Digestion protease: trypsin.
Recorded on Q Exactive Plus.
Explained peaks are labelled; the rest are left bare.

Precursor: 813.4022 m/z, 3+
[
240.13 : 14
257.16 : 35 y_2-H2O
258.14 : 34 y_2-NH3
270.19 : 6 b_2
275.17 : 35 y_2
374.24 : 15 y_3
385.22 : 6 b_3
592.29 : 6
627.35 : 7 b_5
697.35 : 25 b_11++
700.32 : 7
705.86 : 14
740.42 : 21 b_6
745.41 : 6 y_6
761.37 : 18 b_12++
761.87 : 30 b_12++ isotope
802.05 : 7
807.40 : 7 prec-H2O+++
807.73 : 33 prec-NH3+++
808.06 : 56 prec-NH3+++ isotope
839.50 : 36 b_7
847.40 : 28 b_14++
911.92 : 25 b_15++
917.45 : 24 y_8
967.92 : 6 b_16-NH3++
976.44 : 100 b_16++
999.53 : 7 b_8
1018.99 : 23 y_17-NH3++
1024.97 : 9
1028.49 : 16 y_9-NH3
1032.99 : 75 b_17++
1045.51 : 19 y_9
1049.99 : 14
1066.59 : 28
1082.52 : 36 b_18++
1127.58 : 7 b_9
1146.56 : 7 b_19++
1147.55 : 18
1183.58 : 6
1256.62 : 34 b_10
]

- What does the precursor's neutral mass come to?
  Neutral mass: 2437.185 Da; formula: (m/z − 1.00728) × 3.

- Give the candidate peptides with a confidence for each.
  LRDIELVC[+57.0215]QEHQGDEELVQK (confident, 99%)